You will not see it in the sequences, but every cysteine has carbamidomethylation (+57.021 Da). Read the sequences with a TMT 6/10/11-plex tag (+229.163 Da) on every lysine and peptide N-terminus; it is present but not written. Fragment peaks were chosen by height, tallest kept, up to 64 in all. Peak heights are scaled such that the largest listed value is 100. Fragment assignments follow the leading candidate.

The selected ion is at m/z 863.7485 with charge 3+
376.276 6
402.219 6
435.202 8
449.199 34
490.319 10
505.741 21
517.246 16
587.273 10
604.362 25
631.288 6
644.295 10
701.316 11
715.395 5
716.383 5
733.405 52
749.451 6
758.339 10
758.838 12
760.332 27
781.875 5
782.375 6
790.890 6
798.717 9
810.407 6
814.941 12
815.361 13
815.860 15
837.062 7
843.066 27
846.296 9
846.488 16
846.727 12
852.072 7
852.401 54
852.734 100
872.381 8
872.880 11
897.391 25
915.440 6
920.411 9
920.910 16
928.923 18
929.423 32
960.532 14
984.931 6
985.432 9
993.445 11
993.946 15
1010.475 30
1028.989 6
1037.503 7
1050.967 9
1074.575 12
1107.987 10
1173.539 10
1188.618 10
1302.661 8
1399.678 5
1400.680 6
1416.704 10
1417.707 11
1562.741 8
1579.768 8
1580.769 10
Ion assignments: 376.28 y1, 490.32 y2, 604.36 y3, 733.41 y4, 846.49 y5, 960.53 y6, 1074.58 y7, 1188.62 y8, 1302.66 y9, 1416.70 y10, 1579.77 y11, 402.22 b2, 517.25 b3, 631.29 b4, 760.33 b5, 897.39 b6, 449.20 b6(2+), 1010.48 b7, 505.74 b7(2+), 1173.54 b8, 587.27 b8(2+), 644.30 b9(2+), 701.32 b10(2+), 758.34 b11(2+), 815.36 b12(2+), 872.38 b13(2+), 928.92 b14(2+), 993.45 b15(2+), 715.40 y4-18, 716.38 y4-17, 1399.68 y10-17, 1562.74 y11-17, 781.88 y11-17(2+), 920.41 b14-17(2+), 984.93 b15-17(2+), 758.84 b11(2+)+i, 782.38 y11-17(2+)+i, 815.86 b12(2+)+i, 872.88 b13(2+)+i, 920.91 b14-17(2+)+i, 929.42 b14(2+)+i, 985.43 b15-17(2+)+i, 993.95 b15(2+)+i, 1400.68 y10-17+i, 1417.71 y10+i, 1580.77 y11+i
Possible sequences:
- GDDNEHIYNNNNNIENNK	0.99
Precursor mass error: -0.8 ppm | Intensity explained: 67% | Bonds covered: 16 of 17 | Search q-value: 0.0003 | Taxon: Plasmodium falciparum | Measured neutral mass: 2588.224 Da

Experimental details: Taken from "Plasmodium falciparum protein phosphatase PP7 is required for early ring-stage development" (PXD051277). The sample analysed here came from Plasmodium falciparum 3D7. Proteolysis: trypsin. Fragmentation by CID; spectra measured on Orbitrap Eclipse.